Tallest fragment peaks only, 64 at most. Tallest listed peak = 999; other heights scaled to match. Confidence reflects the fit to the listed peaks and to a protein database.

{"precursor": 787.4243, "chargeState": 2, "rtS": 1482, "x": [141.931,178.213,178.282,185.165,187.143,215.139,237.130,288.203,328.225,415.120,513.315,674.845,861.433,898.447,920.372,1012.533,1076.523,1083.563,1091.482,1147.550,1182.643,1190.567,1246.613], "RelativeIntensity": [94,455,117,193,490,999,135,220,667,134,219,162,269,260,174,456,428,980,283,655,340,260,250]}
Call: TLLVANTSNM(ox)PVAAR [90%]
Formula: C66H116N20O22S
Theoretical neutral mass: 1572.8294 Da
Mass error: +3.0 ppm
Bonds covered: 6 of 14
Measured neutral mass: 1572.834 Da
Fragment assignments: 513.315 y5 | 861.433 y8 | 1076.523 y10 | 1147.550 y11 | 1246.613 y12 | 215.139 b2 | 328.225 b3 | 1083.563 y11-CH4SO | 187.143 a2

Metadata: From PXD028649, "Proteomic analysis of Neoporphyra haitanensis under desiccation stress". Biological source: Pyropia haitanensis. Peptides were generated by digestion with trypsin. Recorded with HCD fragmentation (instrument: Orbitrap Fusion Lumos).